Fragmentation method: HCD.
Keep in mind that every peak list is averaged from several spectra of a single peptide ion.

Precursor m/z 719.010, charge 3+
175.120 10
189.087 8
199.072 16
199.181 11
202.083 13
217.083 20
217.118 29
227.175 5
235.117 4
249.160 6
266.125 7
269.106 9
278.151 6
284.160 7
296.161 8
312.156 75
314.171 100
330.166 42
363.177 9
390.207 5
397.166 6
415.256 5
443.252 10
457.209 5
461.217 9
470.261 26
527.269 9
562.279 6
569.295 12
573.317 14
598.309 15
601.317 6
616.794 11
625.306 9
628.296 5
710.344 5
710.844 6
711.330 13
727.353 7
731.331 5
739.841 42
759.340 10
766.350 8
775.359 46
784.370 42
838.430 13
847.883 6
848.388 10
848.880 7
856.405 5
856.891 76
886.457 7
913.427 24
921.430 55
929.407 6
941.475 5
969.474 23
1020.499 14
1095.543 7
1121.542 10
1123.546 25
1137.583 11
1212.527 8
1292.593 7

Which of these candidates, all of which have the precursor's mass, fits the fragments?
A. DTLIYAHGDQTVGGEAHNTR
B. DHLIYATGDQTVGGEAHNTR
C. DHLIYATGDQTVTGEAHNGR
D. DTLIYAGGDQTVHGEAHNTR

Best fit: D

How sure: near certain, 99%
Annotated peaks: 856.891 is y(16)²⁺; 312.156 is b(3)-H2O; 921.430 is y(8); 775.359 is y(15)²⁺; 739.841 is y(14)²⁺; 330.166 is b(3); 784.370 is y(7); 913.427 is y(17)²⁺; 217.083 is b(2); 199.072 is b(2)-H2O; 598.309 is y(5); 1020.499 is y(9); 711.330 is y(13)²⁺; 199.181 is int. LI-CO; 616.794 is y(11)-NH3²⁺; 848.388 is y(16)-H2O²⁺ M+1; 1121.542 is y(10); 443.252 is b(4); 175.120 is y(1); 527.269 is y(4); 625.306 is y(11)²⁺; 461.217 is y(8)²⁺; 189.087 is a(2); 727.353 is y(6); 848.880 is y(16)-H2O²⁺ M+2; 847.883 is y(16)-H2O²⁺; 390.207 is y(3); 731.331 is y(14)-NH3²⁺; 227.175 is int. LI; 415.256 is a(4)